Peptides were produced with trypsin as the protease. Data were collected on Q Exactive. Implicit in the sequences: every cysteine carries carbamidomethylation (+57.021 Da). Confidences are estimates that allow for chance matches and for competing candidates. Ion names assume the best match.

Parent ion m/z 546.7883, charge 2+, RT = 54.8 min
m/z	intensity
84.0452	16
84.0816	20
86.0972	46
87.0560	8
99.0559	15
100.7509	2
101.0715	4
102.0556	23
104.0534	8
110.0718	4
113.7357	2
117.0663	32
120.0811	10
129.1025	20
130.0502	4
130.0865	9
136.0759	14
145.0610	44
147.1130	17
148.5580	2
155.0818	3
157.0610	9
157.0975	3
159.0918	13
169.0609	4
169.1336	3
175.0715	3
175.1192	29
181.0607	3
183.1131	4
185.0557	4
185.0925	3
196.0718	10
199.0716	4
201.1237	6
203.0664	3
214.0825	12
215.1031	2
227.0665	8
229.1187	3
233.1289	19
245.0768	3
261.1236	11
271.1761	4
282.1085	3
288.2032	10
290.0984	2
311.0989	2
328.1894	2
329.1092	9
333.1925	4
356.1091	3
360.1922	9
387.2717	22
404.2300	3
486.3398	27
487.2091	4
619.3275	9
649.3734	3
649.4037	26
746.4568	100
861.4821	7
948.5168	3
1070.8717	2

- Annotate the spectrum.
  86.10	imm. L/I
117.07	a2
136.08	imm. Y
145.06	b2
157.06	int(SS-H2O)
175.07	int(SS)
175.12	y1
185.06	int(SD-H2O)
203.07	int(SD)
214.08	b3-H2O
233.13	int(PY-CO)
261.12	int(PY)
271.18	y2-NH3
288.20	y2
290.10	int(SSD)
329.11	b4-H2O
360.19	int(PYV)
387.27	y3
486.34	y4
649.40	y5
746.46	y6
861.48	y7
948.52	y8

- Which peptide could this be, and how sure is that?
  1) GSSDPYVVLR	high

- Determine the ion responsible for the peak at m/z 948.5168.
  The peak at m/z 948.5168 belongs to y8, i.e. the last 8 residues (SDPYVVLR), charge 1+.

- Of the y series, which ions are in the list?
  y1, y2, y3, y4, y5, y6, y7 and y8.